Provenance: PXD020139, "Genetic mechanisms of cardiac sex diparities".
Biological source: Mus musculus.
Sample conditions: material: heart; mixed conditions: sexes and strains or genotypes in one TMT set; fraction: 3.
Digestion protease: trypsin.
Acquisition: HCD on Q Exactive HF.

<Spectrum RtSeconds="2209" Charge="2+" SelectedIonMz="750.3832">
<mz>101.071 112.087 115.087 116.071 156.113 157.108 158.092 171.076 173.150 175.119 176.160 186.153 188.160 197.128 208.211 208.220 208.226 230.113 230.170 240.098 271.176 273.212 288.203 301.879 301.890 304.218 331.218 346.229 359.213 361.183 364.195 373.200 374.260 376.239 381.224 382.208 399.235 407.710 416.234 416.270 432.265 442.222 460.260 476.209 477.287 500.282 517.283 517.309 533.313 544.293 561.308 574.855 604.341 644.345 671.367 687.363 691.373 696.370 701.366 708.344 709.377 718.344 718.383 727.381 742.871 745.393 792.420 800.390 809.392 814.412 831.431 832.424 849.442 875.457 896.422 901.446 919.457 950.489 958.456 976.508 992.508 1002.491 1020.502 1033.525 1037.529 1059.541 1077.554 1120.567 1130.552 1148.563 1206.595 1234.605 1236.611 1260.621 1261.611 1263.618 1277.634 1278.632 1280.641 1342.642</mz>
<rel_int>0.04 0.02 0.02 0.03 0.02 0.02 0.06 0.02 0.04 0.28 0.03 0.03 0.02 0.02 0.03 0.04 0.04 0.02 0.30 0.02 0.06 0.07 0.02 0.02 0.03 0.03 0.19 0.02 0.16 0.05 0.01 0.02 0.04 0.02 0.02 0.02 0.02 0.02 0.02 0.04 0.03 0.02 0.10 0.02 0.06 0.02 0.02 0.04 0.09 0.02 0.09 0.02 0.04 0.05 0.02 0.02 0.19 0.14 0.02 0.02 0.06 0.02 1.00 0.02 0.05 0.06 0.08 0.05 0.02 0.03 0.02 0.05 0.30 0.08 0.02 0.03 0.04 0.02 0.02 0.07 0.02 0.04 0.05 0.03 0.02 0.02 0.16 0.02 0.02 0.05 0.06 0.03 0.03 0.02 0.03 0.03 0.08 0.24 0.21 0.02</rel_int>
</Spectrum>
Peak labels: 101.07 -> Q immonium; 112.09 -> R-NH3 immonium; 157.11 -> y1-H2O+; 158.09 -> y1-NH3+; 175.12 -> y1+; 230.17 -> tag ion; 271.18 -> y2-NH3+; 288.20 -> y2+; 331.22 -> a1+; 359.21 -> b1+; 399.24 -> y3-NH3+; 432.27 -> a2+; 460.26 -> b2+; 500.28 -> y4-NH3+; 517.31 -> y4+; 533.31 -> a3+; 561.31 -> b3+; 604.34 -> y5+; 644.35 -> b4-CH4SO+; 691.37 -> y6+; 708.34 -> b4+; 718.38 -> precursor-CH4SO++; 745.39 -> b5-CH4SO+; 792.42 -> y7+; 809.39 -> b5+; 832.42 -> b6-CH4SO+; 875.46 -> y8-CH4SO+; 896.42 -> b6+; 919.46 -> b7-CH4SO+; 976.51 -> y9-CH4SO+; 1020.50 -> b8-CH4SO+; 1077.55 -> y10-CH4SO+; 1148.56 -> b9-CH4SO+
Candidates, best first:
- [+229.1629]-ETTM[+15.9949]TSSTQIR | 99%
PTMs: a TMT 6/10/11-plex tag on the N-terminus and oxidation on M4
Chemical formula: C57[13C]4H107N16[15N]O24S
Backbone bonds with an ion: 9 of 10
From protein: Titin (Ttn, A2ASS6)
Location: 360-370
Measured neutral mass: 1498.752 Da
Order taken from the database: T8-Q9